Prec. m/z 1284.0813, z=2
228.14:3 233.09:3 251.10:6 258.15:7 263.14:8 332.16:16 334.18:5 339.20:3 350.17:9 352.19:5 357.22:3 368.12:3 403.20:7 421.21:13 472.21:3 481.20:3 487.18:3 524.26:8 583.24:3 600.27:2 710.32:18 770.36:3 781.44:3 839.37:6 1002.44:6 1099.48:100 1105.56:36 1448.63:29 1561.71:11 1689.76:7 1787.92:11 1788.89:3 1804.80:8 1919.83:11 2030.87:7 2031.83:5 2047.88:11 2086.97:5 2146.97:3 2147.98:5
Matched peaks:
524.26  y3
710.32  y5
839.37  y6
1002.44  y7
1099.48  y8
1448.63  y10
1561.71  y11
1689.76  y12
1804.80  y13
1919.83  y14
2047.88  y15
2146.97  y16
251.10  b2
350.17  b3
421.21  b4
2030.87  y15-NH3
233.09  b2-H2O
332.16  b3-H2O
403.20  b4-H2O
228.14  internal VQ
258.15  internal SVA
357.22  internal SVAV
472.21  internal DDQL
487.18  internal QDDQ
2147.98  y16 isotope
Assignment: YSVAVQDDQLYWPYEGEYWR - 99%
Monoisotopic mass: 2566.1441 Da
Precursor mass error: +1.5 ppm
Share of listed intensity explained: 75%
Bonds covered: 14 of 19
Protein: Tetratricopeptide repeat protein (MXAN_2541, Q1D9B3)
Precursor neutral mass: 2566.148 Da

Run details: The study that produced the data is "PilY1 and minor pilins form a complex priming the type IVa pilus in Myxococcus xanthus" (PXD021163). Species sampled: Myxococcus xanthus DK 1622. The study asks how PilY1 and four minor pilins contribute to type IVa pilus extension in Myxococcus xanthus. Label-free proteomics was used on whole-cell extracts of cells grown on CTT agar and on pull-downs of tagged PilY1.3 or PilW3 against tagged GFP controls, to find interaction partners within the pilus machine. Experimental condition: strain: DK1622 derivative. The protein sample was treated with trypsin for digestion. Spectra were acquired on Q Exactive.